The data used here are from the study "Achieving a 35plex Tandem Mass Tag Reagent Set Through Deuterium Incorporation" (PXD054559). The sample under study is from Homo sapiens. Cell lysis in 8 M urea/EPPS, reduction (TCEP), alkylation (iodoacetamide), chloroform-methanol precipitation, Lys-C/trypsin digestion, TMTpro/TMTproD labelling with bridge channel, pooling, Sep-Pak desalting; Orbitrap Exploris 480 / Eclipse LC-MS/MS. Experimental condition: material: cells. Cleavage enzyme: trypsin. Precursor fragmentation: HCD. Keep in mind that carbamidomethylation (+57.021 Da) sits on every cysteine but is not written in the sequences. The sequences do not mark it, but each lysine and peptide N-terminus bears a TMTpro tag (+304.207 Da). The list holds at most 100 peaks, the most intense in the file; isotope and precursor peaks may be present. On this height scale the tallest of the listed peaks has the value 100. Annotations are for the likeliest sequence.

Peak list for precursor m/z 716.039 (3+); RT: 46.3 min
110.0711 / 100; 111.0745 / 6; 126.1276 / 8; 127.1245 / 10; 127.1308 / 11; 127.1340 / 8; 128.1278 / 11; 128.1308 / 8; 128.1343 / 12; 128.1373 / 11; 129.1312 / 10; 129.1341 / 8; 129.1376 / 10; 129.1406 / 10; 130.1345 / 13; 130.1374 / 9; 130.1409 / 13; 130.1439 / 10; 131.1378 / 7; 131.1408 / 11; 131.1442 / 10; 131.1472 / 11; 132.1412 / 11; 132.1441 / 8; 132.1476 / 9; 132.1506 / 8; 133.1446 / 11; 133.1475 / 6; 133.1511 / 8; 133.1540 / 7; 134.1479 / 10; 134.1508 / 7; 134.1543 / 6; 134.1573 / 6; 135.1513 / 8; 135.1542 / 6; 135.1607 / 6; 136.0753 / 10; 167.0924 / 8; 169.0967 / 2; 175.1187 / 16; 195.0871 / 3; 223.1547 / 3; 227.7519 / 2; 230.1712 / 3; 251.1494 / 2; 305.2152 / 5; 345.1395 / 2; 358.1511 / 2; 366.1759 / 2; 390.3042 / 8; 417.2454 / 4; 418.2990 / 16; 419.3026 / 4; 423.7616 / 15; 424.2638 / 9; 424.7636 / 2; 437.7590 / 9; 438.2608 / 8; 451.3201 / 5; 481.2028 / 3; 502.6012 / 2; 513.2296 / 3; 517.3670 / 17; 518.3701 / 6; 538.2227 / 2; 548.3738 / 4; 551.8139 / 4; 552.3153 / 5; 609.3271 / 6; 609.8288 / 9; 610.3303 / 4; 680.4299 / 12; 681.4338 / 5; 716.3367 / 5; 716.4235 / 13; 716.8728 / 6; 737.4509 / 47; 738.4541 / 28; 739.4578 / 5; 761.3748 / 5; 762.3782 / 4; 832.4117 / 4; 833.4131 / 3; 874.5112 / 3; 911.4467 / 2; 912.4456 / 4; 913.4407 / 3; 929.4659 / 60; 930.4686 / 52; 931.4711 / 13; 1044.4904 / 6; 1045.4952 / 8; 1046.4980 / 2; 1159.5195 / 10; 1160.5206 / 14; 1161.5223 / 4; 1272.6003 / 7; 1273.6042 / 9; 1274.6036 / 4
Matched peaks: H immonium (110.0711), y8 (929.4659), y8 iso1 (930.4686), b4 (737.4509), b4 iso1 (738.4541), b2 (517.3670), b1 (418.2990), y1 (175.1187), y10 iso1 (1160.5206), y8 iso2 (931.4711), tag reporter (130.1409), tag reporter (130.1345), b3 (680.4299), tag reporter (128.1343), tag reporter (131.1408), tag reporter (131.1472), tag reporter (132.1412), tag reporter (133.1446), tag reporter (127.1308), tag reporter (128.1278), tag reporter (128.1373), tag reporter (129.1376), tag reporter (129.1312), tag reporter (130.1439), tag reporter (129.1406), tag reporter (127.1245), tag reporter (134.1479), y10 (1159.5195), tag reporter (131.1442), Y immonium (136.0753), tag reporter (132.1476), b5(2+) (437.7590), tag reporter (130.1374), y11 iso1 (1273.6042), internal GH-CO (167.0924), tag reporter (126.1276), y9 iso1 (1045.4952), tag reporter (128.1308), tag reporter (129.1341), a1 (390.3042), tag reporter (132.1441), tag reporter (135.1513), tag reporter (127.1340), tag reporter (133.1511), b5(2+) iso1 (438.2608), tag reporter (132.1506), tag reporter (131.1378), tag reporter (133.1540), tag reporter (134.1508), y11 (1272.6003), H immonium iso1 (111.0745), b2 iso1 (518.3701), y9 (1044.4904), tag reporter (134.1543), tag reporter (133.1475), tag reporter (135.1542), tag reporter (134.1573), tag reporter (135.1607), b8(2+) (609.3271), b3 iso1 (681.4338), y6 (761.3748), tag ion (305.2152), b4 iso2 (739.4578), b7(2+) iso1 (552.3153), b7(2+) (551.8139), y3 (417.2454), y8-NH3 (912.4456), y6 iso1 (762.3782), y7 (832.4117), y10 iso2 (1161.5223), y11 iso2 (1274.6036), b1 iso1 (419.3026), y7 iso1 (833.4131), internal GH (195.0871), internal PASQE (513.2296), internal HLDD (481.2028), y8-NH3 iso1 (913.4407), b5 (874.5112), internal HL-CO (223.1547), internal HL (251.1494), internal YGH (358.1511), y8-H2O (911.4467), internal PA (169.0967), internal HLD (366.1759), internal SQE (345.1395), y9 iso2 (1046.4980)
Top candidate: IVYGHLDDPASQEIER
ID confidence: 99%
Other possibilities: none
PTMs: only the fixed ones; Elemental formula: C88[13C]7H149N23[15N]2O31; Theoretical neutral mass: 2145.1027 Da; Matched intensity: 91%; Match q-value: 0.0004; Protein match: Aconitate hydratase, mitochondrial (ACO2, Q99798); Location: 69-84; Precursor neutral mass: 2145.095 Da; Order not fixed by the main ion series: S11-E13, I14-E15